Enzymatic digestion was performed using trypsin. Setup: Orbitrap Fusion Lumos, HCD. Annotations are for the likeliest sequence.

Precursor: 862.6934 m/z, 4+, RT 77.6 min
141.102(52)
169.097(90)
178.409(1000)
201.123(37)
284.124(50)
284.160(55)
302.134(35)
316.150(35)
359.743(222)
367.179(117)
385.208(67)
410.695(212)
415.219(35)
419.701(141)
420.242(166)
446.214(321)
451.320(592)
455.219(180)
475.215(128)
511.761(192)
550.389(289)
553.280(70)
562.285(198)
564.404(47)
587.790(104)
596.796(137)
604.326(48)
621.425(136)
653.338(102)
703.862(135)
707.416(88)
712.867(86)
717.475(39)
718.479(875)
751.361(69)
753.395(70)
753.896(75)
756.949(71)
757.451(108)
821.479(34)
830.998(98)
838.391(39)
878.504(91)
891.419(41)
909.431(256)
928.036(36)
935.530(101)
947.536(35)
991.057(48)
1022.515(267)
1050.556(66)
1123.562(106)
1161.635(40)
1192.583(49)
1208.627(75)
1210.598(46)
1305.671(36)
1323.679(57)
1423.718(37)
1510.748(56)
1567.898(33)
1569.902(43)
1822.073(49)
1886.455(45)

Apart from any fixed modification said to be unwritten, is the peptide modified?
Yes. Present: a TMTpro tag on the N-terminus, oxidation on M4, carbamidomethylation on C24 and a TMTpro tag on K28.

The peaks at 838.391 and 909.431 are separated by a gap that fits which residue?
The spacing comes out at 71.040. That corresponds to alanine (A), residue mass 71.037.

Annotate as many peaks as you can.
y_1 +K(tmtpro) at 451.32; y_2 +V at 550.39; y_3 +A at 621.43; y_4 +P at 718.48; y_4 2+ at 359.74; y_5 +C(cam) at 878.50; y_6 +G at 935.53; y_7 +D at 1050.56; y_9 +GT at 1208.63; y_11 +SQ at 1423.72; y_12 +S at 1510.75; b_1 +(tmtpro)-D at 420.24; b_3 +PS at 604.33; b_4 +M(ox) at 751.36; b_5 +S at 838.39; b_6 +A at 909.43; b_7 +I at 1022.52; b_8 +T at 1123.56; b_9 +S at 1210.60; b_10 +L at 1323.68; b_6-H2O at 891.42; b_9-H2O at 1192.58; int(PA-CO) at 141.10; int(PA) at 169.10; int(SL) at 201.12; int(VDS-H2O) at 284.12; int(VDS) at 302.13; int(TVD) at 316.15; int(DSVI) at 415.22

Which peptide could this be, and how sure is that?
(tmtpro)-DPSM(ox)SAITSLTVDSVISSQGTDGC(cam)PAVK(tmtpro)
Match probability: 99%
Runners-up: none close